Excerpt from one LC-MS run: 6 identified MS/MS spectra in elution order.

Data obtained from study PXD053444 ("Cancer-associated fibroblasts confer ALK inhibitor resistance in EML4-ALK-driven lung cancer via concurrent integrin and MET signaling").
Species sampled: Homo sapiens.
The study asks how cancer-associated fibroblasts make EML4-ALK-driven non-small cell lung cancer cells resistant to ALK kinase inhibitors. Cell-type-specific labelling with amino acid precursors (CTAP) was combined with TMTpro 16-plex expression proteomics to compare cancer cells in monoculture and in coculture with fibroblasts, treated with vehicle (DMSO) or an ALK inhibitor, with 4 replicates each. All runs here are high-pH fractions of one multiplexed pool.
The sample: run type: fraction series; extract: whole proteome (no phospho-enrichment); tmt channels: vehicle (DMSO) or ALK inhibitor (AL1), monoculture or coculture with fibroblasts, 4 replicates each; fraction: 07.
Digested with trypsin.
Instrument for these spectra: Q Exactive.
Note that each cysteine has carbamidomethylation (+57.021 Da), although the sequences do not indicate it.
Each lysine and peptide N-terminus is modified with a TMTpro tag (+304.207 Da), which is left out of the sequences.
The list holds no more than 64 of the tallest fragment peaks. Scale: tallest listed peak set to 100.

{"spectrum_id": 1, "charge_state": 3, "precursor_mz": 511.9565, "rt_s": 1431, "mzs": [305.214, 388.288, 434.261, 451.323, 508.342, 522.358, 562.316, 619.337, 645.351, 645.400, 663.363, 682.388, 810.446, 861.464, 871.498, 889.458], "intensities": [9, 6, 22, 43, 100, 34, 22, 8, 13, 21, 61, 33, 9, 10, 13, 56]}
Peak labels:
y2: 508.34
b3: 663.36
b5: 889.46
y1: 451.32
b2: 562.32
b1: 434.26
y3: 645.40
b3-H2O: 645.35
y5: 871.50
a5: 861.46
intact tag: 305.21
ID: EQTPEHGK
Reliability: very strong, 99%

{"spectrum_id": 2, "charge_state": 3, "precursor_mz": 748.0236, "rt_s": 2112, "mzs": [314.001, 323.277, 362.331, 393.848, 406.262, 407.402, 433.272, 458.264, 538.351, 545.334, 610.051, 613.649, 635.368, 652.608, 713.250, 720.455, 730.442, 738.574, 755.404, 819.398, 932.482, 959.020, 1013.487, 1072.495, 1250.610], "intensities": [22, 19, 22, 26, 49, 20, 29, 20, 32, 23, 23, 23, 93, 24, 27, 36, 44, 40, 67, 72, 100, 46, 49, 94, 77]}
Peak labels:
b6: 932.48
b5: 819.40
y4: 755.40
y6: 1013.49
y2: 538.35
b2: 433.27
ID: AGPECLHCEEGCSK
Reliability: strong, 90%

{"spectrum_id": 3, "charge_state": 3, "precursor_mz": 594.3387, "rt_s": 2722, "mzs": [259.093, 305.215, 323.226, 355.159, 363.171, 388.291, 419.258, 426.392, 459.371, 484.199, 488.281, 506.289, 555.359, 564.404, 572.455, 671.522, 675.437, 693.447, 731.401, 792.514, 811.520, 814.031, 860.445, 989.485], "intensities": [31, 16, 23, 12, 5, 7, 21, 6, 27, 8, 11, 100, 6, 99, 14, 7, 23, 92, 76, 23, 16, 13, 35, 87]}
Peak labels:
b2: 506.29
y2: 564.40
y3: 693.45
b6: 989.49
b4: 731.40
b5: 860.45
int EE: 259.09
y4: 792.51
y3-H2O: 675.44
b1: 419.26
intact tag: 305.22
int PQE: 355.16
b2-H2O: 488.28
ID: NSPQEEVELK
Reliability: very strong, 99%

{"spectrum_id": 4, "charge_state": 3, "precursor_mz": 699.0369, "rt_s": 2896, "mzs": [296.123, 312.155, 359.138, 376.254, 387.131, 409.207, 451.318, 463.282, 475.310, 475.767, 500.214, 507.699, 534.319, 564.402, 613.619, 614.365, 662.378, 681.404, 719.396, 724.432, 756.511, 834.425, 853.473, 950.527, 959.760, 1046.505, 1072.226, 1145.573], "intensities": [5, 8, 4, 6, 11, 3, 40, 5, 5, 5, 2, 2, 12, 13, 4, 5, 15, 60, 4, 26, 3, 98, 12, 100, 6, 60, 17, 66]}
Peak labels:
y5: 950.53
b6: 834.43
b9: 1145.57
b8: 1046.51
y1: 451.32
y3: 724.43
b4: 662.38
y2: 564.40
y4: 853.47
b3: 534.32
int PEC: 387.13
int PDV: 312.16
b1: 376.25
y5++: 475.77
b2: 463.28
b5: 719.40
int PDVP: 409.21
int PECL: 500.21
ID: ASAQGDPDVPECLK
Reliability: very strong, 99%

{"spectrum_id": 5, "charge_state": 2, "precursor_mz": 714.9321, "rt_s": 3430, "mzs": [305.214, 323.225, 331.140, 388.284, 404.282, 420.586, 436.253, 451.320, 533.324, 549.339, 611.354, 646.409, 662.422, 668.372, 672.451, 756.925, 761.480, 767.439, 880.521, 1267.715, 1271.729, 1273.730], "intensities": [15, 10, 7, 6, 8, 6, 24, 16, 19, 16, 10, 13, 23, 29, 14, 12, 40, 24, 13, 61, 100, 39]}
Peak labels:
y3: 668.37
y4: 767.44
b1: 436.25
b3: 662.42
b2: 549.34
y1: 451.32
intact tag: 305.21
y5: 880.52
y2: 611.35
ID: MLLVGCK
Reliability: very strong, 99%

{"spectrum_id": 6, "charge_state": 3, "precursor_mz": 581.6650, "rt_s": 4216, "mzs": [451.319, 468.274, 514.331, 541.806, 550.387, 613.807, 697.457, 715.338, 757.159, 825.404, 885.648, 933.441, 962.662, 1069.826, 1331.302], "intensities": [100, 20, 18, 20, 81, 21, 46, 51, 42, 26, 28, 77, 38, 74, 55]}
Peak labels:
y1: 451.32
y2: 550.39
b5: 933.44
b3: 715.34
y3: 697.46
b1: 468.27
ID: YSCFALFVK
Reliability: very strong, 99%